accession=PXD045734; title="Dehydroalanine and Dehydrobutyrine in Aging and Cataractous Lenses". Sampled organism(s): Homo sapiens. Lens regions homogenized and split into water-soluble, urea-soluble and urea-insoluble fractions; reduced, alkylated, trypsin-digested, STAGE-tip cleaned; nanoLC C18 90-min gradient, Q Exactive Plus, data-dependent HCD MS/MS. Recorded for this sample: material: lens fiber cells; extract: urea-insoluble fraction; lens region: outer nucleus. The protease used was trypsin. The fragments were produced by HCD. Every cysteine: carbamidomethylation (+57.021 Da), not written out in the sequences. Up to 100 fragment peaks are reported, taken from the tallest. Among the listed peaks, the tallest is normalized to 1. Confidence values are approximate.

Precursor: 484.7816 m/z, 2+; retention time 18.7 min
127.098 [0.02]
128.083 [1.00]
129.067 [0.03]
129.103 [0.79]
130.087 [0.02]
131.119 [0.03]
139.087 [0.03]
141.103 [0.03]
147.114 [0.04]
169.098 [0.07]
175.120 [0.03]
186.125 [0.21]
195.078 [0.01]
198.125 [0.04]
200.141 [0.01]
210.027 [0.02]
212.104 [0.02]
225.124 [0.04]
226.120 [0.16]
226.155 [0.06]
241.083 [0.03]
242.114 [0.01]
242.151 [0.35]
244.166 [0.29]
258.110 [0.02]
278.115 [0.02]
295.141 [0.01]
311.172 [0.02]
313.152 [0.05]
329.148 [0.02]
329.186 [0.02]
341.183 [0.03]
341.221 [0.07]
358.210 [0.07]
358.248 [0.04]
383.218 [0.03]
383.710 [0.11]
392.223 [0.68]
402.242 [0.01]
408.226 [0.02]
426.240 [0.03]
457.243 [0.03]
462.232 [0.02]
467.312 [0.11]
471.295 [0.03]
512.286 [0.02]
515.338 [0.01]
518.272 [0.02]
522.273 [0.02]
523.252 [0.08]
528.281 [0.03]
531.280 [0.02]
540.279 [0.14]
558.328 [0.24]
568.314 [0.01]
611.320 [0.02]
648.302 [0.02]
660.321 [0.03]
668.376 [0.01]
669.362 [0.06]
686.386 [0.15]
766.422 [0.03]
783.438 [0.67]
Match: GKPQSLNPK, confident
Modified residues: none
Formula: C42H73N13O13
Precursor mass error: +3.7 ppm
Share of listed intensity explained: 63%
Protein: Beta-crystallin B2 (CRYBB2, P43320)
Residues whose order the peaks leave open: G1-K2
Annotated peaks:
y(1)-H2O: 129.103
y(1)-NH3: 130.087
y(1): 147.114
b(2)-NH3: 169.098
b(2): 186.125
internal PQ-CO: 198.125
internal NP: 212.104
internal PQ: 226.120
y(2)-H2O: 226.155
y(2): 244.166
internal PQS-H2O: 295.141
internal QSL-H2O: 311.172
internal PQS: 313.152
internal QSL: 329.186
y(3)-NH3: 341.183
y(3): 358.210
y(7)-H2O^2+: 383.218
y(7)-NH3^2+: 383.710
y(7)^2+: 392.223
y(4): 471.295
internal PQSLN: 540.279
y(5): 558.328
y(6)-H2O: 668.376
y(6)-NH3: 669.362
y(6): 686.386
y(7): 783.438